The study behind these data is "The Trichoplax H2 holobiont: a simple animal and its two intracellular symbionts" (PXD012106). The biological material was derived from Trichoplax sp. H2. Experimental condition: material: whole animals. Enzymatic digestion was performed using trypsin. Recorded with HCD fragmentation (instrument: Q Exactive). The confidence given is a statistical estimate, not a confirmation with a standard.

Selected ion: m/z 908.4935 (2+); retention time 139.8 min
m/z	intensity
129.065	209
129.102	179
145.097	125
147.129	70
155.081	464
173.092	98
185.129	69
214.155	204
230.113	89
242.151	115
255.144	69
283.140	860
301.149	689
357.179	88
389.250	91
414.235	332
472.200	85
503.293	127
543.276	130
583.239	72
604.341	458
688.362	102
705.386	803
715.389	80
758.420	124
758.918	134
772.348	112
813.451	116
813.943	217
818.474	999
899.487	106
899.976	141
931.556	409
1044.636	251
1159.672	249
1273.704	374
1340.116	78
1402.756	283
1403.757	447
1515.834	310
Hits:
1. ATQLENDLILTTNNKK: very strong
Chemical formula: C77H134N22O28
Calculated monoisotopic mass: 1814.9738 Da
Error: -0.7 ppm
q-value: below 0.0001
Measured neutral mass: 1814.972 Da
Residues whose order the peaks leave open: A1-T2, N14-K16
Assigned peaks: 129.10 is y1-H2O | 145.10 is a2 | 155.08 is b2-H2O | 173.09 is b2 | 214.16 is int QL-CO | 230.11 is int TQ | 242.15 is int QL | 283.14 is b3-H2O | 301.15 is b3 | 357.18 is int LEN | 389.25 is y3 | 414.24 is b4 | 472.20 is int LEND | 503.29 is y4 | 543.28 is b5 | 604.34 is y5 | 688.36 is y6-NH3 | 705.39 is y6 | 758.42 is y13^2+ | 758.92 is y13^2+ M+1 | 772.35 is b7 | 813.45 is y14-H2O^2+ | 813.94 is y14-NH3^2+ | 818.47 is y7 | 899.49 is p-H2O^2+ | 899.98 is p-NH3^2+ | 931.56 is y8 | 1044.64 is y9 | 1159.67 is y10 | 1273.70 is y11 | 1402.76 is y12 | 1403.76 is y12 M+1 | 1515.83 is y13